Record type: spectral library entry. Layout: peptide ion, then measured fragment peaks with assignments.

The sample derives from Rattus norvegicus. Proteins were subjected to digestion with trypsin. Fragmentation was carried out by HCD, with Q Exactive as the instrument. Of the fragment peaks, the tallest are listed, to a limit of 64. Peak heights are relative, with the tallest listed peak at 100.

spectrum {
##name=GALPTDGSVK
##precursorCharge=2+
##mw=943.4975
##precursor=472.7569
m/z	I	Ion
147.113	11	y1
158.093	2
159.092	10
171.113	4
175.119	18
183.113	12
183.150	2
197.129	7
199.109	5
201.123	4
207.113	9
211.108	6
228.135	8
234.145	5
235.107	2
242.150	5	b3
259.140	2
310.101	5
314.136	5	internal PTD
325.152	2
333.194	6
341.161	6
343.126	2
344.122	2
347.226	2
352.185	57	y7++
370.172	5
371.158	5	internal PTDG
372.225	2	y4-H2O
387.200	13
390.234	14	y4
423.152	3
440.178	8
458.186	9	internal PTDGS
463.285	9
480.259	3
487.267	76
487.338	2
505.262	16	y5
529.265	3
539.249	10
543.289	19
554.345	4
557.259	5	internal PTDGSV
561.327	5
567.292	7
588.300	3	y6-H2O
606.310	30	y6
616.293	3
630.319	21
649.332	2
666.358	5
667.432	2
668.337	10
678.312	2
685.355	10	y7-H2O
686.348	5
703.362	100	y7
716.345	10
717.340	2
786.474	3
813.353	5
816.444	2	y8
830.382	13
}
Confidence: 0.99

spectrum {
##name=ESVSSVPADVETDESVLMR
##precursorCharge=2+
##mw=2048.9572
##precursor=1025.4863
m/z	I	Ion
147.112	3
159.091	4
162.401	3
169.098	4	internal PA
175.119	6	y1
187.108	4	internal SV
217.081	3	b2
224.103	3
229.118	4	internal VE
256.129	5
284.123	3	internal PAD
295.139	3
298.140	15	b3-H2O
312.176	8
367.163	5
381.212	4
385.172	12	b4-H2O
389.181	4
419.241	3	y3
424.218	3
436.179	3
439.220	3
454.193	12
457.465	3
466.227	3
472.200	5	b5-H2O
488.246	4
490.207	3	b5
526.250	3
544.272	9
546.210	3
553.263	4
571.268	3	b6-H2O
673.297	4
685.306	3
706.375	18
731.352	3	y13++
731.849	4	y13++ iso1
734.383	5	y6
746.943	3
758.295	4
825.444	12
950.453	4	y8
955.465	3
1003.957	3
1004.465	10
1017.469	4
1068.522	3
1079.506	10	y9
1165.555	5
1170.572	5
1171.549	4
1178.574	10	y10
1180.571	4
1293.605	4	y11
1294.603	5	y11 iso1
1295.591	3
1364.632	5	y12
1426.761	3
1461.688	100	y13
1561.740	5
1647.776	4	y15
1784.740	4
1797.497	3
}
Confidence: 0.99

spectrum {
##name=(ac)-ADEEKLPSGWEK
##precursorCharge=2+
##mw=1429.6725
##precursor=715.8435
m/z	I	Ion
147.112	16	y1
159.092	15	imm W
167.019	13
175.119	12
185.164	13
213.159	11
217.082	6	internal DE-CO
229.081	22	b2
240.134	19
245.076	37	internal DE
249.159	12
251.103	7
258.143	19	y2-H2O
259.092	7	internal EE
276.154	15	y2
279.097	7
328.186	26
356.108	7	internal DEE-H2O
358.124	28	b3
374.119	14	internal DEE
392.180	14
400.197	9	y7-NH3++
428.191	8	internal PSGW
462.234	6	y3
463.252	9
487.167	12	b4
491.248	7
519.255	10	y4
541.275	5
557.234	10	internal PSGWE
597.257	3
600.308	8
606.287	9	y5
659.320	3	y11++
659.818	9
680.339	10
685.326	9	y6-H2O
694.313	12
697.361	82
700.349	3	a6
703.338	100	y6
706.845	8
707.301	14
707.816	8
710.334	13	b6-H2O
728.343	28	b6
733.416	3
798.410	8	y7-H2O
808.408	12
809.396	6
816.422	34	y7
825.419	22
861.477	7
900.462	3
909.495	9
927.477	6
938.504	13
939.501	15
944.515	19	y8
1073.556	9	y9
1101.532	7
1155.548	6
1216.584	7
1217.599	13
}
Confidence: 0.99